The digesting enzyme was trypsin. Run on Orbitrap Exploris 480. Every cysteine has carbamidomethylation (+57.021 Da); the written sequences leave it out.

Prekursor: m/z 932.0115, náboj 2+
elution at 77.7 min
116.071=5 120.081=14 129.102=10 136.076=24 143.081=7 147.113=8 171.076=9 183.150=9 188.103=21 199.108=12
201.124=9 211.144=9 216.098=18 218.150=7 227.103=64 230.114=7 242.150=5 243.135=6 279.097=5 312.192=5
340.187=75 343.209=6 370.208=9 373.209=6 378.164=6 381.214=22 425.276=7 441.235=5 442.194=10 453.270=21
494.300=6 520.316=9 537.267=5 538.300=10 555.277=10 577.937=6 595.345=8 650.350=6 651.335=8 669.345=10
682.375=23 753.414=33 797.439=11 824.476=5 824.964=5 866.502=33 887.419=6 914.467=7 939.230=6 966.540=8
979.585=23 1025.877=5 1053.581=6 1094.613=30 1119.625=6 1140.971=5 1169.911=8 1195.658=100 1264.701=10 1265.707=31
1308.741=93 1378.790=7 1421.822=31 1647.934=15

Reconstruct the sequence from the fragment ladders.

Precursor: m/z 932.0115; charge: 2+; neutral mass: 1862.008 Da.

y-ion series, C-terminus onward, starting at 19.018 (water plus a proton):
y1 147.113: +128.095 = K
y2 218.150: +71.037 = A
y3 381.214: +163.064 = Y
y4 494.300: +113.086 = L/I
y5 595.345: +101.045 = T
y6 682.375: +87.030 = S
y7 753.414: +71.039 = A
y8 866.502: +113.088 = L/I
y9 979.585: +113.083 = L/I
y10 1094.613: +115.028 = D
y11 1195.658: +101.045 = T
y12 1308.741: +113.083 = L/I
y13 1421.822: +113.081 = L/I
y15 1647.934: +226.112 = a gap that fits E + P (order open)
How far from the last y ion to MH+? 215.08 = a gap that fits N + T, or Q + S (order open)

b ladder from the N-terminus, baseline proton = 1.007:
b2 216.098: +215.091 = a gap that fits N + T, or Q + S (order open)
b4 442.194: +226.096 = a gap that fits E + P (order open)
b5 555.277: +113.083 = L/I

From these steps alone: [gap 215.091][gap 226.096]LLTDLLASTLYAK. L = Leu or Ile.

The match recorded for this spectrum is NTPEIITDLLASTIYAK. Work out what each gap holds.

- NT: calculated 215.091, observed 215.091
- PE: calculated 226.095, observed 226.096
The whole peptide comes to 1862.004 Da, against 1862.008 measured.

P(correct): 99%
Assigned peaks: 147.113: y1+ | 218.150: y2+ | 381.214: y3+ | 494.300: y4+ | 595.345: y5+ | 682.375: y6+ | 753.414: y7+ | 866.502: y8+ | 979.585: y9+ | 1094.613: y10+ | 1195.658: y11+ | 1308.741: y12+ | 1421.822: y13+ | 1647.934: y15+ | 824.476: y15++ | 216.098: b2+ | 442.194: b4+ | 555.277: b5+ | 129.102: y1-H2O+ | 201.124: y2-NH3+ | 537.267: b5-H2O+ | 650.350: b6-H2O+ | 651.335: b6-NH3+ | 188.103: a2+ | 199.108: int. TP | 227.103: int. PE | 243.135: int. EI | 340.187: int. PEI | 373.209: int. LAST | 441.235: int. TPEI | 453.270: int. PEII | 669.345: int. PEIITD | 136.076: Imm-Y